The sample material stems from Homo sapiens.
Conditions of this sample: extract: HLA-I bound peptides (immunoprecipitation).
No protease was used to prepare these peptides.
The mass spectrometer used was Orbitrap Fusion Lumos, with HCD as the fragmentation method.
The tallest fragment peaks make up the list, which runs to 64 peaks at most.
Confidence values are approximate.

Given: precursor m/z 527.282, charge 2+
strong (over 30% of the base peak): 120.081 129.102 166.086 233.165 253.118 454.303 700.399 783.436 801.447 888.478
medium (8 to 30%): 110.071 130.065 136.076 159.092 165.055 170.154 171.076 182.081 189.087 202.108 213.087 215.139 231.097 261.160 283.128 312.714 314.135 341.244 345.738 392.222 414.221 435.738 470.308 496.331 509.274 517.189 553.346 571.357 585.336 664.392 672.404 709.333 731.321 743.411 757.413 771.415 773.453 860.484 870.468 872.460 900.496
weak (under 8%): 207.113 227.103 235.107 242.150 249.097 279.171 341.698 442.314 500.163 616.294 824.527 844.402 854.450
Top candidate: RTIVTETSF (99%)
Mods: none
Share of listed intensity explained: 51%
Cleavages seen: 5 of 8
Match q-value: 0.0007
From protein: TBC1 domain family member 9 (TBC1D9, Q6ZT07)
Protein positions: 814-822
Ion assignments: y1 166.09 | y2 253.12 | b4 470.31 | b5 571.36 | b6 700.40 | b7 801.45 | b8 888.48 | y2-18 235.11 | b5-18 553.35 | b6-18^2 341.70 | b7-18 783.44 | b7-18^2 392.22 | b8-18 870.47 | b8-18^2 435.74 | a4 442.31 | a6 672.40 | a7 773.45 | a8 860.48 | internal TS-18 171.08 | internal TS 189.09 | internal TE-18 213.09 | internal TI 215.14 | internal TE 231.10 | immonium F 120.08